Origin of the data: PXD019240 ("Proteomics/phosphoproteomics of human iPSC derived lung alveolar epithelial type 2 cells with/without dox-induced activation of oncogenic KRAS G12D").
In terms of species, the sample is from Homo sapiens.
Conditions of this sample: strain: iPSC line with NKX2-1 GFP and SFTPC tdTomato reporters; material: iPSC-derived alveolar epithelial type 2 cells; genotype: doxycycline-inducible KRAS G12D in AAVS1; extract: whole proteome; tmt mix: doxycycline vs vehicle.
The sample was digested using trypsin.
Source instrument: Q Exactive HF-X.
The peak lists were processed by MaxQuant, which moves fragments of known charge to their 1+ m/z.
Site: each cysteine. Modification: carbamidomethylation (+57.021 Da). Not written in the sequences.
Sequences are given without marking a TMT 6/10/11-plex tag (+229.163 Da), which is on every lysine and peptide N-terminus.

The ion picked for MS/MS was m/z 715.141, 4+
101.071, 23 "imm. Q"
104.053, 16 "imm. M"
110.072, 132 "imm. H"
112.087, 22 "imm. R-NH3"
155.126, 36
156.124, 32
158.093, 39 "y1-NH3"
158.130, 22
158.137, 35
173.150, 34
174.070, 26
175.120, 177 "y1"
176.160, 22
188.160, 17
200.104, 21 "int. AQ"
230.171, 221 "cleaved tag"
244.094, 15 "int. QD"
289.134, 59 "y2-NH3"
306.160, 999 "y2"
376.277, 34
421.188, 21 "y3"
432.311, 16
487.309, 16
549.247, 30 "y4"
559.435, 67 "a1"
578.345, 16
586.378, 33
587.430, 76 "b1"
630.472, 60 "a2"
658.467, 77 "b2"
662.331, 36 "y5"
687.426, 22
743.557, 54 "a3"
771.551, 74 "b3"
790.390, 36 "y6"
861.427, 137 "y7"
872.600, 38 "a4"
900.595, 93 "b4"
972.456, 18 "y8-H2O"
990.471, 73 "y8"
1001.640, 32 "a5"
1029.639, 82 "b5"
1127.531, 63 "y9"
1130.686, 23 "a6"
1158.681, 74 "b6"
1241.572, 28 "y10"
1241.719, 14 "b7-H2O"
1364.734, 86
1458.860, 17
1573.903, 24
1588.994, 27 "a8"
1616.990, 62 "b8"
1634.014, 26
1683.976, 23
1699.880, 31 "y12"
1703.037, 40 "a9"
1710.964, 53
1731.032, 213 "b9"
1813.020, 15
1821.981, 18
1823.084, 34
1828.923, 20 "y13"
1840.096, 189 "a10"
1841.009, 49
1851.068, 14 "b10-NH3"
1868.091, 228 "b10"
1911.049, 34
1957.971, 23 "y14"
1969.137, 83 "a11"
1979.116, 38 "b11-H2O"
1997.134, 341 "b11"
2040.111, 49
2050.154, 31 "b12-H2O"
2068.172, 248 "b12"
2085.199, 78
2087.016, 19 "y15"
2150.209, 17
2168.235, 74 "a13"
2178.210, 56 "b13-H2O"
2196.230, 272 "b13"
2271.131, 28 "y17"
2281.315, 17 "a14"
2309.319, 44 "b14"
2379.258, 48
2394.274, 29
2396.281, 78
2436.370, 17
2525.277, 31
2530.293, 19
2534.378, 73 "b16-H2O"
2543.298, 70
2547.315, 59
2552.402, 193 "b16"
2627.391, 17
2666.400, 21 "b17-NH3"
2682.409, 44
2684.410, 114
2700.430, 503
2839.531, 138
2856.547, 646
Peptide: KALEEETKNHEAQIQDMR 99%
Modified residues: only the fixed ones | Calculated mass: 2856.5372 Da | Matched intensity: 66% | Bonds covered: 16 of 17 | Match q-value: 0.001 | Protein: Myosin-10 (MYH10, P35580) | Protein positions: 1181-1198